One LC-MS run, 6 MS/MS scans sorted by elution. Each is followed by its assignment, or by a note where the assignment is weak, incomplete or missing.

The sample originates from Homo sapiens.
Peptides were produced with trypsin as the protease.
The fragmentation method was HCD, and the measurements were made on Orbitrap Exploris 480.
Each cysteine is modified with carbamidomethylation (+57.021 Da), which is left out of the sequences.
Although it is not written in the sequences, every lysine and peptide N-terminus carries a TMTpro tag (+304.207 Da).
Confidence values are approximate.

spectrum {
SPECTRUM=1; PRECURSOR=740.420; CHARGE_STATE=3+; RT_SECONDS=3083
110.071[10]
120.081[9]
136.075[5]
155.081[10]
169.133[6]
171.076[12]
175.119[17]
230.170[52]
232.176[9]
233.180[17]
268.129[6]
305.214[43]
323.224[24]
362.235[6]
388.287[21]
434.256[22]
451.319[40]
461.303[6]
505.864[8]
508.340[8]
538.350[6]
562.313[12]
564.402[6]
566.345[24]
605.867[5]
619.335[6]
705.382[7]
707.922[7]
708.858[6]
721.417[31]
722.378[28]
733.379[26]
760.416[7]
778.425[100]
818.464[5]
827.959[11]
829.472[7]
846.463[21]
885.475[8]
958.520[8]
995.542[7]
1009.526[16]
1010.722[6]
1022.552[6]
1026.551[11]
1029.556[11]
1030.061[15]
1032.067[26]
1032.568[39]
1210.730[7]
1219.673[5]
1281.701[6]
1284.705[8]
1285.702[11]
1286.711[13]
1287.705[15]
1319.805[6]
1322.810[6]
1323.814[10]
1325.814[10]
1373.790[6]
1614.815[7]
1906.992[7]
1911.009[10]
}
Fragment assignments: y1 at 451.319 | y2 at 566.345 | y4 at 778.425 | y5 at 1210.730 | y5 2+ at 605.867 | y6 at 1373.790 | y9 2+ at 829.472 | b1 at 434.256 | b2 at 562.313 | b3 at 619.335 | b4 at 733.379 | b5 at 846.463 | b6 at 1009.526 | b7 2+ at 721.417 | y4-H2O at 760.416 | a4 at 705.382 | a5 at 818.464 | imm. Y at 136.075 | intact tag at 305.214
ID: EQGNIYKPN(deam)N(deam)K
How sure: confident, 98%
Alternatives: none
Chemical formula: C80[13C]21H162N18[15N]6O30
Share of listed intensity explained: 42%
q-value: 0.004
Protein match: Caveolin-1 (CAV1, Q03135)
Observed mass: 2218.238 Da

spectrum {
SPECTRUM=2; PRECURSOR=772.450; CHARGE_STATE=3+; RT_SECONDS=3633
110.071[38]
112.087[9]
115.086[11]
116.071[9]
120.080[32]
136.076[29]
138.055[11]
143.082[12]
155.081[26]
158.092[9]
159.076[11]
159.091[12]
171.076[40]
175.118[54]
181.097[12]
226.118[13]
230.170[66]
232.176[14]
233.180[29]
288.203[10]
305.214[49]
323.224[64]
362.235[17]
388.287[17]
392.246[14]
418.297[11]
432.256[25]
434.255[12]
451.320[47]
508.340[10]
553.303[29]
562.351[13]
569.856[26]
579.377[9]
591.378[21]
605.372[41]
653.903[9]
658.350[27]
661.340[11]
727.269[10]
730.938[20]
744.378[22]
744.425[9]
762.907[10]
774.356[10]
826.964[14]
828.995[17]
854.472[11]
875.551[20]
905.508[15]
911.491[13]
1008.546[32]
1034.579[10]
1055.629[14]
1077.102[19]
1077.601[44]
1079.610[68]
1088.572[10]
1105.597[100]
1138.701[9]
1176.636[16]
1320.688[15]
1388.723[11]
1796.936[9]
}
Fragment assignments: y1 at 175.118 | y2 at 288.203 | y4 at 432.256 | y6 at 658.350 | y8 at 854.472 | y9 at 911.491 | y10 at 1008.546 | y11 at 1105.597 | y11 2+ at 553.303 | y12 at 1176.636 | y14 at 1320.688 | y16 2+ at 905.508 | b1 at 392.246 | b3 at 562.351 | b6 at 1138.701 | b6 2+ at 569.856 | b7 2+ at 605.372 | b8 2+ at 653.903 | b10 2+ at 730.938 | b12 2+ at 828.995 | y1-NH3 at 158.092 | y11-NH3 at 1088.572 | imm. R-NH3 at 112.087 | intact tag at 305.214
ID: SLGKGSAPPGPVPEGSIR as its M+1 isotope
How sure: confident, 99%
Alternatives: none
Chemical formula: C90[13C]14H174N24[15N]4O30
Share of listed intensity explained: 40%
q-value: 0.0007
Protein match: Glutathione S-transferase omega-1 (GSTO1, P78417)
Observed mass: 2314.328 Da (M+1 peak)

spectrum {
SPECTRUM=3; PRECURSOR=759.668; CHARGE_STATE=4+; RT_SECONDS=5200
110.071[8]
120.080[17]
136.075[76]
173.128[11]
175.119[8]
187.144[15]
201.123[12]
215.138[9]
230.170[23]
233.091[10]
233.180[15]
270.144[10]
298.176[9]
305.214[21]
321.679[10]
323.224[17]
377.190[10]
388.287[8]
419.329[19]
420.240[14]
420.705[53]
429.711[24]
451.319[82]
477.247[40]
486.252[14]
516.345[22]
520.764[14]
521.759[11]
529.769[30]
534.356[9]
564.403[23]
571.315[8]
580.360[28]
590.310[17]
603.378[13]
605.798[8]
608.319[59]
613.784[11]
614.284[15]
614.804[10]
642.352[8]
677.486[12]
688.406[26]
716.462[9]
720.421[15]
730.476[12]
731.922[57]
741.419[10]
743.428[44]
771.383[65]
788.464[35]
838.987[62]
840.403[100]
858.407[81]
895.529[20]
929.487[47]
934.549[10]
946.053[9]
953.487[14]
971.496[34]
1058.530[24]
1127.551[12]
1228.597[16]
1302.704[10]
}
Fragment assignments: no assignments
ID: no confident match
Observed mass: 3034.643 Da

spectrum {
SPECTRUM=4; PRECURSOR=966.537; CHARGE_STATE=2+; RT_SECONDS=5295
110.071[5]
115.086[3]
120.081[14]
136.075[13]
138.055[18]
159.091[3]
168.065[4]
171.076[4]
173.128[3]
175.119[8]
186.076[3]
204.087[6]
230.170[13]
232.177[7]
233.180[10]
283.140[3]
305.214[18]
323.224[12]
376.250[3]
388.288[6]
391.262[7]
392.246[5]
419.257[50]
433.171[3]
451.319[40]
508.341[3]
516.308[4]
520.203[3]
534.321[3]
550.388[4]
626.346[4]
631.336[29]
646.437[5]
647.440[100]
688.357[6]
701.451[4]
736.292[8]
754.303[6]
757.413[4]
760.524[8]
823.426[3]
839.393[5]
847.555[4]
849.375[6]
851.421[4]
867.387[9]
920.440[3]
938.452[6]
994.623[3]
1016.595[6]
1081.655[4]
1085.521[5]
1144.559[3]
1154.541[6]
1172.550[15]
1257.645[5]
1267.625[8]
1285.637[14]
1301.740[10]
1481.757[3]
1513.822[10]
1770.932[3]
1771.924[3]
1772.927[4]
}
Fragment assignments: y1 at 451.319 | y2 at 550.388 | y3 at 647.440 | y4 at 760.524 | y5 at 847.555 | y6 at 994.623 | y7 at 1081.655 | y9 at 1301.740 | y11 at 1513.822 | y11 2+ at 757.413 | b1 at 419.257 | b2 at 516.308 | b3 at 631.336 | b4 at 688.357 | b5 at 851.421 | b6 at 938.452 | b7 at 1085.521 | b8 at 1172.550 | b9 at 1285.637 | b11 at 1481.757 | b6-H2O at 920.440 | b8-H2O at 1154.541 | b9-H2O at 1267.625 | a1 at 391.262 | a5 at 823.426 | a8 at 1144.559 | a9 at 1257.645 | internal-PN(deam)GY at 433.171 | internal-PN(deam)GYS at 520.203 | imm. F at 120.081 | imm. Y at 136.075 | intact tag at 305.214
ID: NPN(deam)GYSFSIPVK
How sure: confident, 99%
Alternatives: none
Chemical formula: C77[13C]14H140N16[15N]4O25
Share of listed intensity explained: 69%
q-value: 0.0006
Protein match: Apolipoprotein B-100 (APOB, P04114)
Observed mass: 1931.059 Da

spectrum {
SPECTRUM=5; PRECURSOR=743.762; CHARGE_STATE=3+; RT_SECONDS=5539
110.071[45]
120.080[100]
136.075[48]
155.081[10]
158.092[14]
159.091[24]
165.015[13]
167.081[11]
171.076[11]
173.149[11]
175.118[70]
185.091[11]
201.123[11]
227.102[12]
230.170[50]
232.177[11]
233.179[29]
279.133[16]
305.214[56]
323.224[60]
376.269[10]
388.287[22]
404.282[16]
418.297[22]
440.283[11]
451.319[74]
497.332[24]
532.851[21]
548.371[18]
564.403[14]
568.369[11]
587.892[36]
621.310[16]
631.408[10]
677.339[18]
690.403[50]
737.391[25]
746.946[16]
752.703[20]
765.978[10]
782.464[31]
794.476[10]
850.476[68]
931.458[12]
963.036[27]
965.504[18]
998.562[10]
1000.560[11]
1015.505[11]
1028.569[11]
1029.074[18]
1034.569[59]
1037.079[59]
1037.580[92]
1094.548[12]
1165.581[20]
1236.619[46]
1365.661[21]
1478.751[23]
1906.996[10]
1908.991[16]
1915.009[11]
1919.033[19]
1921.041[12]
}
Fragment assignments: y1 at 175.118 | y6 at 737.391 | y7 at 850.476 | y8 at 965.504 | y9 at 1094.548 | y10 at 1165.581 | y11 at 1236.619 | b3 2+ at 497.332 | b4 2+ at 532.851 | b5 2+ at 568.369 | b7 2+ at 690.403 | b8 2+ at 746.946 | b9 2+ at 782.464 | y1-NH3 at 158.092 | imm. Y at 136.075 | intact tag at 305.214
ID: KLE(me)AAEDIAYQLSR
How sure: leaning, 65%
Alternatives: none
Observed mass: 2228.264 Da

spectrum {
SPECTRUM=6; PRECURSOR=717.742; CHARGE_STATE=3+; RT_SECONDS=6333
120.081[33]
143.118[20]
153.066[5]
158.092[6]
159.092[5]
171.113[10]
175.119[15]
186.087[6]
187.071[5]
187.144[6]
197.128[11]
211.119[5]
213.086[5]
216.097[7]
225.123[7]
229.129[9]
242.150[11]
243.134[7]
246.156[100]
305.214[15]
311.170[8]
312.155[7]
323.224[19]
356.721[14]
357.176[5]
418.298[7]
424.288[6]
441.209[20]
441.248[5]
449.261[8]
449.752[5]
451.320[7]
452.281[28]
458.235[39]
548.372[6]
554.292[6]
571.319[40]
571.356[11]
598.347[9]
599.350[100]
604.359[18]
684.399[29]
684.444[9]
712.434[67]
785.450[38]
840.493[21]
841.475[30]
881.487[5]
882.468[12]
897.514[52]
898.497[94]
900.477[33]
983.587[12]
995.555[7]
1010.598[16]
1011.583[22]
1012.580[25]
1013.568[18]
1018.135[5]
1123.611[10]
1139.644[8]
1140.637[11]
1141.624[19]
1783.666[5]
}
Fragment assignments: y1 at 175.119 | y2 at 246.156 | y4 at 458.235 | y5 at 571.319 | y6 at 684.399 | y7 at 785.450 | y9 at 1012.580 | y10 at 1141.624 | b1 at 452.281 | b2 at 599.350 | b3 at 712.434 | b4 at 840.493 | b5 at 897.514 | b6 at 1010.598 | b7 at 1139.644 | y1-NH3 at 158.092 | y2-NH3 at 229.129 | y4-NH3 at 441.209 | y5-NH3 at 554.292 | y8-H2O at 881.487 | y8-NH3 at 882.468 | y8-H2O 2+ at 441.248 | y9-NH3 at 995.555 | y10-H2O at 1123.611 | a1 at 424.288 | a2 at 571.356 | a3 at 684.444 | internal-GI-CO at 143.118 | internal-GI at 171.113 | internal-QG at 186.087 | internal-DA at 187.071 | internal-PD at 213.086 | internal-NT at 216.097 | internal-LQ at 242.150 | internal-IQ(deam) at 243.134 | internal-Q(deam)LN at 357.176 | imm. F at 120.081 | intact tag at 305.214
ID: FFLQGIQ(deam)LNTILPDAR
How sure: tentative, 40%
Alternatives: FFLQ(deam)GIQLNTILPDAR [doubtful, 30%]; FFLQGIQLN(deam)TILPDAR [doubtful, 25%]
The fragments leave the site open.
Protein match: Lysosome-associated membrane glycoprotein 1 (LAMP1, P11279)
Observed mass: 2150.204 Da